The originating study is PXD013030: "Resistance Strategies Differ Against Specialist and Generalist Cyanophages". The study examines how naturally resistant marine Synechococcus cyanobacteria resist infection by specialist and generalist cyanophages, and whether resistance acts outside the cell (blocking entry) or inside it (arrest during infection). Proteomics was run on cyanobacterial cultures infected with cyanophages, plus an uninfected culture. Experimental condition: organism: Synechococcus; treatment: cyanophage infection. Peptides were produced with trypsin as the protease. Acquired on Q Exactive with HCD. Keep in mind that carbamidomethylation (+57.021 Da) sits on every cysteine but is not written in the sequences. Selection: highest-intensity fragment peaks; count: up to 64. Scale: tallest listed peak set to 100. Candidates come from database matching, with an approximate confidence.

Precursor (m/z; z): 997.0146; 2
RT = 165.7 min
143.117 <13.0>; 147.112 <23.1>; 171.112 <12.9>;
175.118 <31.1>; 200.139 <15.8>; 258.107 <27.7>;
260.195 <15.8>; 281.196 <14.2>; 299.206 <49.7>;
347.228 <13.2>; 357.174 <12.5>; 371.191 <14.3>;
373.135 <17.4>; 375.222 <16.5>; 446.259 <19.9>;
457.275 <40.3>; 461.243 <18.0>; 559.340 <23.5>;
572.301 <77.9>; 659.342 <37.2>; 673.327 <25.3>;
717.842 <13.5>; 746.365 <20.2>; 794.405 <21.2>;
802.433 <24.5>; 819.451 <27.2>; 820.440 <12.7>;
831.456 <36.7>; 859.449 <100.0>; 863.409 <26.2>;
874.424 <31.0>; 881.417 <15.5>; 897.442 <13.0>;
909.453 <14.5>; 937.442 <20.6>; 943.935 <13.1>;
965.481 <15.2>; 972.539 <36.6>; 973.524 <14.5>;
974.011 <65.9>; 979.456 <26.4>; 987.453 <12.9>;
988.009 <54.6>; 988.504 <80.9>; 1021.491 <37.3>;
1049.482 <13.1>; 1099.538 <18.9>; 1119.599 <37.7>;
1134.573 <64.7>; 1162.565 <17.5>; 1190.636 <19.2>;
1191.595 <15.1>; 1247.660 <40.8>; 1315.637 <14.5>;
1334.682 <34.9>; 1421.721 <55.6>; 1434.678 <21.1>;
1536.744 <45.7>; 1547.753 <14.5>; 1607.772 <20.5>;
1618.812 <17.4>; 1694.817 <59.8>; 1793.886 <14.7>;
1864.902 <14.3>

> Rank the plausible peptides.
- KAVSADSSGAFIGGGELAS[Formyl]LK (fairly confident, 90%)

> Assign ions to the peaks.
{"AV-CO internal": 143.117, "y1+": 147.112, "AV internal": 171.112, "b2+": 200.139, "y2+": 260.195, "b3-H2O+": 281.196, "b3+": 299.206, "GGEL internal": 357.174, "GELA internal": 371.191, "y3+": 375.222, "y4+": 446.259, "b5+": 457.275, "y5+": 559.340, "b6+": 572.301, "b16++": 717.842, "b8+": 746.365, "y8+": 802.433, "y9+": 859.449, "b10+": 874.424, "y19++": 897.442, "y10+": 972.539, "precursor-H2O++": 988.009, "precursor-NH3++": 988.504, "b11+": 1021.491, "y11+": 1119.599, "b12+": 1134.573, "y12+": 1190.636, "b13+": 1191.595, "y13+": 1247.660, "y14+": 1334.682, "y15+": 1421.721, "b16+": 1434.678, "y16+": 1536.744, "b17+": 1547.753, "y17+": 1607.772, "b18+": 1618.812, "y18+": 1694.817, "y19+": 1793.886}

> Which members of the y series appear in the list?
y1, y2, y3, y4, y5, y8, y9, y10, y11, y12, y13, y14, y15, y16, y17, y18 and y19.

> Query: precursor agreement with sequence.
Theoretical m/z 997.0155; mass error -0.9 ppm.

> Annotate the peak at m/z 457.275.
At m/z 457.275 the ion is b5+, which denotes the first 5 residues (KAVSA), charge 1+.